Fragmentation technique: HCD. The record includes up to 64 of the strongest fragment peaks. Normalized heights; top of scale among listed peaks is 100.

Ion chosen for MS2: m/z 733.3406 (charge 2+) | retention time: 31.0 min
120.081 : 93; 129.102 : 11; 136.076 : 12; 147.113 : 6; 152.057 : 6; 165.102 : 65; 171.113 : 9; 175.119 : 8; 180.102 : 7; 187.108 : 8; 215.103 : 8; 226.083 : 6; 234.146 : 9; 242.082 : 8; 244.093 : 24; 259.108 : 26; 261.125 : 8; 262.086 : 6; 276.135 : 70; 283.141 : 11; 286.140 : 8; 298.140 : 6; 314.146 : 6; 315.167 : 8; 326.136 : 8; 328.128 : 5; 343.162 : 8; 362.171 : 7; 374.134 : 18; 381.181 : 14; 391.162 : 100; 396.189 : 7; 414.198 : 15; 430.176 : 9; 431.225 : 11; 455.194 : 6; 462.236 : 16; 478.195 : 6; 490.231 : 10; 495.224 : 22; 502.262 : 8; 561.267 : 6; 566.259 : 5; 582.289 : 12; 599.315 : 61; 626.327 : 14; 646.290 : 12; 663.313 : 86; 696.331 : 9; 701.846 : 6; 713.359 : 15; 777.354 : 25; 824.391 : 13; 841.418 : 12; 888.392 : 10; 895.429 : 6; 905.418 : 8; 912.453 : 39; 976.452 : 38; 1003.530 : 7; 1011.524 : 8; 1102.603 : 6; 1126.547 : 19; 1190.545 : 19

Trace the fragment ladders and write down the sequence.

A precursor at m/z 733.3406 with charge 2+ means a neutral mass of 1464.667 Da.

y series, read from the C-terminus, starting from water plus a proton (19.018):
y1 147.113: +128.095 = K
y2 234.146: +87.033 = S
y3 381.181: +147.035 = M(+15.99)
y4 495.224: +114.043 = N
y5 566.259: +71.035 = A
y6 663.313: +97.054 = P
y7 777.354: +114.041 = N
y8 905.418: +128.064 = Q
y9 976.452: +71.034 = A
y11 1190.545: +214.093 = maybe D + V; order not shown
Between the last y ion and the whole peptide (MH+): 275.13 = maybe F + Q, or K + M(+15.99); order not shown

b series, reading in from the N-terminus, initial value a proton (1.007):
b2 276.135: +275.128 = maybe F + Q, or K + M(+15.99); order not shown
b3 391.162: +115.027 = D
b4 490.231: +99.069 = V
b5 561.267: +71.036 = A

So far the sequence reads <gap 275.128>DVAQNPANM[Oxidation]SK, with masses in place of the unread parts.

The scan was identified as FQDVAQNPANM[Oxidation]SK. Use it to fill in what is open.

Gap 275.128 -> FQ (275.127)
Peptide mass: 1464.667 Da (calculated).

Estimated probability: 0.99
Peaks accounted for:
147.113,y1
234.146,y2
381.181,y3
495.224,y4
566.259,y5
663.313,y6
777.354,y7
905.418,y8
976.452,y9
1190.545,y11
276.135,b2
391.162,b3
490.231,b4
561.267,b5
129.102,y1-H2O
431.225,y4-CH4SO
478.195,y4-NH3
502.262,y5-CH4SO
599.315,y6-CH4SO
646.290,y6-NH3
713.359,y7-CH4SO
841.418,y8-CH4SO
888.392,y8-NH3
912.453,y9-CH4SO
1011.524,y10-CH4SO
1126.547,y11-CH4SO
259.108,b2-NH3
374.134,b3-NH3
462.236,a4
171.113,internal VA
187.108,internal DV-CO
215.103,internal DV
244.093,internal QD
262.086,internal NM[Oxidation]
283.141,internal NPA
286.140,internal DVA
314.146,internal AQN
343.162,internal QDV
414.198,internal QDVA
430.176,internal PANM[Oxidation]
120.081,imm. F